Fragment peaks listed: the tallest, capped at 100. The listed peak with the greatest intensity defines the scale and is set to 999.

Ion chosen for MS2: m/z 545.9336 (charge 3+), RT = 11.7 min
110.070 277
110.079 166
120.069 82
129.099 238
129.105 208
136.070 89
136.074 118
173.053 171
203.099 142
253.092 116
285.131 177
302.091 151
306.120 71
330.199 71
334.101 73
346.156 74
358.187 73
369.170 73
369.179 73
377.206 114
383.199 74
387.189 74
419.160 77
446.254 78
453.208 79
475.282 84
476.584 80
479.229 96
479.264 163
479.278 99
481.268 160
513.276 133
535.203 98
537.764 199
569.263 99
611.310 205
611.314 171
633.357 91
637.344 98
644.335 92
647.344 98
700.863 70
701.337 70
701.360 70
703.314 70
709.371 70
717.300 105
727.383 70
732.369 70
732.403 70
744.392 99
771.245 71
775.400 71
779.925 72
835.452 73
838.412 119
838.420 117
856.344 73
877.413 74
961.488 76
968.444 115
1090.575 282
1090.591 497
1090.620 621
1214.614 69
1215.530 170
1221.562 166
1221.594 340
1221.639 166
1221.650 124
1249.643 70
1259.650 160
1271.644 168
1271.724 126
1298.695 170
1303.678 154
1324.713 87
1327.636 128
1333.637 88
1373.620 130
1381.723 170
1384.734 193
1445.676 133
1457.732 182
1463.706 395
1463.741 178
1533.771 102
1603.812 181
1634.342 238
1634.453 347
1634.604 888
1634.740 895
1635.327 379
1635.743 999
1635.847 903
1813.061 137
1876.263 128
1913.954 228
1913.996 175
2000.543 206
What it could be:
#1 GDEIFHVDM(+15.99)AKKET (0.90)
Modifications: oxidation on M9; Molecular formula: C70H110N18O25S; Precursor error: +11.0 ppm; Bonds covered: 7 of 13; Protein's organism: Homo sapiens
Peak annotations: 120.069 is y1; 377.206 is y3; 838.412 is y7; 537.764 is y9 2+; 1221.594 is y10; 611.310 is y10 2+; 1463.706 is y12; 732.369 is y12 2+; 173.053 is b2; 302.091 is b3; 1445.676 is y12-H2O; 110.070 is immonium H

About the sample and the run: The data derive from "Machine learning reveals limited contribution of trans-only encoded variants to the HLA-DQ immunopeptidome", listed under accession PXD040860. Sample from Homo sapiens. Sample conditions: run type: fraction series; strain: IHW09075; material: HLA-homozygous B lymphoblastoid cells; medium: RPMI with 15% fetal bovine serum and sodium pyruvate; extract: HLA-DQ-bound peptides (SPVL3 antibody affinity eluate); fraction: RP-HPLC fraction 19. Was there a digestion step? No, the peptides were measured without protease treatment. Which instrument? TripleTOF 5600.